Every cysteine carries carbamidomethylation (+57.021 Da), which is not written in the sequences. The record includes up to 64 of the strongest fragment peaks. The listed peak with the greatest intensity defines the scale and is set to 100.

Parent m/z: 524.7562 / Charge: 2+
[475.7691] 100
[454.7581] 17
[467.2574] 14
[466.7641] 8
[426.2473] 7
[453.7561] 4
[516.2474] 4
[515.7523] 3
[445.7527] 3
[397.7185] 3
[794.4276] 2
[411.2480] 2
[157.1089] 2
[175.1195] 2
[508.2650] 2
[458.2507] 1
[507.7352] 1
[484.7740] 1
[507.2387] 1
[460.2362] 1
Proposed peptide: none found
Observed mass: 1047.498 Da

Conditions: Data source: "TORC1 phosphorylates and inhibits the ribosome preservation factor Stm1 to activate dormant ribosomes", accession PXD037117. The study covers Saccharomyces cerevisiae and Homo sapiens. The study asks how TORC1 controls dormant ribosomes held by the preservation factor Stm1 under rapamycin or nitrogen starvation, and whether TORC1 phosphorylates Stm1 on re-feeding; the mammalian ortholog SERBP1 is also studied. Sample conditions: extract: phosphopeptides (Fe(III)-IMAC enrichment). The mass spectrometer used for acquisition was Orbitrap Fusion Lumos.